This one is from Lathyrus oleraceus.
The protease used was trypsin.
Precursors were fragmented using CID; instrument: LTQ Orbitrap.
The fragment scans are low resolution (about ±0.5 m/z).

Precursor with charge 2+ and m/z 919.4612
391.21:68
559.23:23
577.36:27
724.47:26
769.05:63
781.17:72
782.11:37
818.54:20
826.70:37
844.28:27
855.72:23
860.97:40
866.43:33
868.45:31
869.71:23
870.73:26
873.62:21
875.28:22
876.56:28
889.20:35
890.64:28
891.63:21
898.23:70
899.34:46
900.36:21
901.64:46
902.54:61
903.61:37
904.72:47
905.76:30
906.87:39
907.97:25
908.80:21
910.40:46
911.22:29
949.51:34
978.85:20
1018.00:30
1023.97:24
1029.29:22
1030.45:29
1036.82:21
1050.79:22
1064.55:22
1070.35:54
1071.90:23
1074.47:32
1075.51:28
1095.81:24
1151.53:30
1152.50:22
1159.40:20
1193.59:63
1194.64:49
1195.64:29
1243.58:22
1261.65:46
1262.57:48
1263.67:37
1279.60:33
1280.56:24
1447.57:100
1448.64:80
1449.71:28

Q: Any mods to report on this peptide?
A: Negative.

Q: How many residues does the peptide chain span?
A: 16 residues in total.

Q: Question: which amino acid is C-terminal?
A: Residue: lysine (K).

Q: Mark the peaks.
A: 391.21 -> y3 | 577.36 -> y4 | 818.54 -> y6 | 949.51 -> y7 | 1064.55 -> y8 | 1151.53 -> y9 | 1279.60 -> y10 | 769.05 -> y13^2 | 826.70 -> y14^2 | 559.23 -> b6 | 889.20 -> b9 | 1261.65 -> b12 | 1447.57 -> b13 | 1243.58 -> b12-H2O | 724.47 -> b13^2 or y12-H2O^2 | 910.40 -> precursor-H2O^2 | 1152.50 -> y9+i | 1280.56 -> y10+i | 1448.64 -> b13+i

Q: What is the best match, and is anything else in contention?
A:
1) VSDASVQSDMKLWPFK: 99%

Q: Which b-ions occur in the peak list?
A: b6, b9, b12 and b13.